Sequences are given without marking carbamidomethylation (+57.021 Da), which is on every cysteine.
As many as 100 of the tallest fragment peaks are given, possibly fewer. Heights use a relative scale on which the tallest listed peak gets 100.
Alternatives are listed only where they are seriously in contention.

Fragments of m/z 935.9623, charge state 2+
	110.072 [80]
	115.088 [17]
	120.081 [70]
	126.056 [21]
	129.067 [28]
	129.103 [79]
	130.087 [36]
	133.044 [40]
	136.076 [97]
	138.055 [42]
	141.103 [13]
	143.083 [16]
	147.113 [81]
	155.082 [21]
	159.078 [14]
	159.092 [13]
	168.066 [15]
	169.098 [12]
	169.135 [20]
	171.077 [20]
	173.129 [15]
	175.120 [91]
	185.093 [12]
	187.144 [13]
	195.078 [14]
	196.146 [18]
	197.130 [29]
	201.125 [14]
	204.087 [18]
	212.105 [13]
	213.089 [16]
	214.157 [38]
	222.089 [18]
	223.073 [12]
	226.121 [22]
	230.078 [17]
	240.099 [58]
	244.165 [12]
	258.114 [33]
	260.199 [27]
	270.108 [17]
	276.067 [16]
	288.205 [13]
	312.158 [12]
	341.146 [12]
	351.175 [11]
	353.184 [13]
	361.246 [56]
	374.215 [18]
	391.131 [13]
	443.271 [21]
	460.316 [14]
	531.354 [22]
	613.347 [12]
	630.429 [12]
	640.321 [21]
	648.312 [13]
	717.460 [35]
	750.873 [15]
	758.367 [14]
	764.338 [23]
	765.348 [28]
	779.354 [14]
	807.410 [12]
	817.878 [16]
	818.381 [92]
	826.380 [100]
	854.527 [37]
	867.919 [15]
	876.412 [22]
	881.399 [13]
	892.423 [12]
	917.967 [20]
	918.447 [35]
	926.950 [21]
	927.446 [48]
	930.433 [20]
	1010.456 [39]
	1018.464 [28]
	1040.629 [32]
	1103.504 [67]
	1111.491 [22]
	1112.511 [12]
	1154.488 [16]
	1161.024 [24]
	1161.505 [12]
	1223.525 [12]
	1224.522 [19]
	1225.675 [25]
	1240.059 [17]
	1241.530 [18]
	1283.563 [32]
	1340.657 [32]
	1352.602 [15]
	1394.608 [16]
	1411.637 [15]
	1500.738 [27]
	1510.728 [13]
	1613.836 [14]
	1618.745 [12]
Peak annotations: 110.072 Imm-H; 129.103 y1-H2O+; 130.087 y1-NH3+; 133.044 Imm-C(cam); 143.083 a1+; 147.113 y1+; 159.092 Imm-W; 171.077 b1+; 240.099 b2-H2O+; 258.114 b2+; 260.199 y2+; 353.184 b3-H2O+; 361.246 y3+; 460.316 y4+; 531.354 y5+; 613.347 y11++; 630.429 y6+; 717.460 y7+; 750.873 y13++; 807.410 y14++; 854.527 y8+; 926.950 precursor-H2O++; 927.446 precursor-NH3++; 1154.488 b9+; 1225.675 y11+; 1241.530 b10+; 1394.608 b12-NH3+; 1411.637 b12+; 1500.738 y13+; 1613.836 y14+
Call: (ac)-QSLCDGQWHSVAVTIK (90%)
Chemical formula: C81H127N23O26S; Monoisotopic mass: 1869.9043 Da; Intensity explained: 35%; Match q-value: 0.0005; Source protein: Laminin subunit alpha-3 (LAMA3, Q16787); Location: 3234-3249; Organism: Homo sapiens; Neutral mass: 1869.910 Da; Order not fixed by the main ion series: C4-D5, G6-W8

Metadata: The sample under study is from Homo sapiens. Digestion protease: trypsin. Tandem mass spectra were obtained on Q Exactive HF.